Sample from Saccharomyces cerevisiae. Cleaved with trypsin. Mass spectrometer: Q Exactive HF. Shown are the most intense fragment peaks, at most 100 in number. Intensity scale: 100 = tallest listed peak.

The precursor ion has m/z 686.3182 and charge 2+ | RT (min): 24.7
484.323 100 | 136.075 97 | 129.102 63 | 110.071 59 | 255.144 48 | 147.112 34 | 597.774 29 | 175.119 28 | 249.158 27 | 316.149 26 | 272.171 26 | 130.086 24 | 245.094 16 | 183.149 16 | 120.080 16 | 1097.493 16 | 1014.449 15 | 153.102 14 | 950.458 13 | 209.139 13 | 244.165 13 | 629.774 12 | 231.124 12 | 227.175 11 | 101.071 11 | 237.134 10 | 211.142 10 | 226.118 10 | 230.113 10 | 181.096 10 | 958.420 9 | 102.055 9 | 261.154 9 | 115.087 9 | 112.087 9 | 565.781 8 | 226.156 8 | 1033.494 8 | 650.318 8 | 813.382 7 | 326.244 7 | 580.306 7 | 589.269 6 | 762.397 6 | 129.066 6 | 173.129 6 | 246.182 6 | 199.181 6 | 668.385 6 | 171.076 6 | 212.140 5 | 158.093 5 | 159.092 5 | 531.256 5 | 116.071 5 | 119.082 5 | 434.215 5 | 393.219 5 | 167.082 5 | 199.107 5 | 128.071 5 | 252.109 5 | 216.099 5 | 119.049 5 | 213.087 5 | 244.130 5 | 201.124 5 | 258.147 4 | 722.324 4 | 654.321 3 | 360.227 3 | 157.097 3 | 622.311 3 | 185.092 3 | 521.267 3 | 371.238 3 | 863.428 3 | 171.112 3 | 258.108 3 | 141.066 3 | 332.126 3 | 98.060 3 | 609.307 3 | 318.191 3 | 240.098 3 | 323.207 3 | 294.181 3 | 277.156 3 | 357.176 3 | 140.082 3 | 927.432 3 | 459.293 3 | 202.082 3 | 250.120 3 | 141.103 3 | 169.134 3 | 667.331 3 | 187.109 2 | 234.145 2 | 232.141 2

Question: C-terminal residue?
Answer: K = lysine.

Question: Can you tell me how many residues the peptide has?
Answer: Residues: 11.

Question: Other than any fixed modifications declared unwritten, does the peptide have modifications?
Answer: Yes. To be listed: oxidation on M3 and oxidation on M9.

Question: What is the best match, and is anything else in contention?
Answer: LPM[+15.9949]SNYEQM[+15.9949]VK
Confidence in the match: 0.99

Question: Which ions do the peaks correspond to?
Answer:
  136.075 Imm-Y
  129.102 y1-H2O
  147.112 y1
  597.774 y10-CH4SO²⁺
  130.086 y1-NH3
  183.149 a2
  1097.493 y9-CH4SO
  1014.449 y8
  950.458 y8-CH4SO
  629.774 y10²⁺
  101.071 Imm-Q
  211.142 b2
  102.055 Imm-E
  650.318 y5
  813.382 y6
  246.182 y2
  393.219 y3
  722.324 b6
  654.321 precursor-CH4SO²⁺
  521.267 y4
  863.428 y7-CH4SO
  332.126 internal PM[+15.9949]S
  294.181 b3-CH4SO
  927.432 y7

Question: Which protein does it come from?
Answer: Uncharacterized protein YGR266W (YGR266W, P53326), residues 118 to 128.

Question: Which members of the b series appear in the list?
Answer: b2 and b6.